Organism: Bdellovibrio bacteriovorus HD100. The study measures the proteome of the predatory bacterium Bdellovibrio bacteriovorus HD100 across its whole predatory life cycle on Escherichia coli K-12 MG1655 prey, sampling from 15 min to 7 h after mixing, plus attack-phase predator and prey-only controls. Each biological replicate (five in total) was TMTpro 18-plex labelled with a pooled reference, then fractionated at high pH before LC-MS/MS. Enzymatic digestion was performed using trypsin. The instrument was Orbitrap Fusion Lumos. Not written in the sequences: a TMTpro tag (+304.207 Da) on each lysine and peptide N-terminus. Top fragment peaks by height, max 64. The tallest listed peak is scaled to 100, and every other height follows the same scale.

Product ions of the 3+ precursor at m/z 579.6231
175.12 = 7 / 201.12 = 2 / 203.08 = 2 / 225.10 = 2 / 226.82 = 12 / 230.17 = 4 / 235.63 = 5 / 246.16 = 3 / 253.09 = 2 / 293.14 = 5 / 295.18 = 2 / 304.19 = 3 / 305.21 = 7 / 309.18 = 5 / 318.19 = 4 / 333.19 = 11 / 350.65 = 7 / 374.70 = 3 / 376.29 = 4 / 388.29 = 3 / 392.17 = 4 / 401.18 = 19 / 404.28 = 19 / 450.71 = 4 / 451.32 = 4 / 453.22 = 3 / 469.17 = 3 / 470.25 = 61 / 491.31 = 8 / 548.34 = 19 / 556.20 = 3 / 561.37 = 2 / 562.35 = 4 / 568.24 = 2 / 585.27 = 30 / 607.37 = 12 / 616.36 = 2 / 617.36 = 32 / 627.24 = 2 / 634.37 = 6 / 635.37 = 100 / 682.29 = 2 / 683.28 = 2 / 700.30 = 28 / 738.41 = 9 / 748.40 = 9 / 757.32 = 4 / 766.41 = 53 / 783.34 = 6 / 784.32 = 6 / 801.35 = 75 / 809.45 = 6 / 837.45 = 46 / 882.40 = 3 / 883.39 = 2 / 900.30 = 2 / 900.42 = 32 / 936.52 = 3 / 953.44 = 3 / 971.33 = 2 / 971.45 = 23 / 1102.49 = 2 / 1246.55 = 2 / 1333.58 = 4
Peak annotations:
- y1, 175.12
- y2, 246.16
- y3, 333.19
- y4, 470.25
- y4++, 235.63
- y5, 585.27
- y5++, 293.14
- y6, 700.30
- y6++, 350.65
- y7, 801.35
- y7++, 401.18
- y8, 900.42
- y8++, 450.71
- y9, 971.45
- y10, 1102.49
- y12, 1246.55
- y13, 1333.58
- b1, 404.28
- b2, 491.31
- b3, 548.34
- b4, 635.37
- b5, 766.41
- b6, 837.45
- b7, 936.52
- y4-NH3, 453.22
- y5-NH3, 568.24
- y6-H2O, 682.29
- y6-NH3, 683.28
- y7-H2O, 783.34
- y7-NH3, 784.32
- y7-H2O++, 392.17
- y8-H2O, 882.40
- y8-NH3, 883.39
- y9-H2O, 953.44
- b4-H2O, 617.36
- b5-H2O, 748.40
- a1, 376.29
- a4, 607.37
- a5, 738.41
- a6, 809.45
- int VT, 201.12
- int MA, 203.08
- int HS, 225.10
- int DH, 253.09
- int TDDH, 469.17
- intact tag, 305.21
Proposed peptide: VSGSMAVTDDHSAR (confident, 99%)
Mods: only the fixed ones
Elemental formula: C64[13C]7H118N20[15N]2O26S
Calculated monoisotopic mass: 1735.8484 Da
Precursor error: -0.5 ppm
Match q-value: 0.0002
Source protein: Lipopolysaccharide biosynthesis protein (rffA, Q6MLY2)
Protein positions: 336-349
Measured neutral mass: 1735.847 Da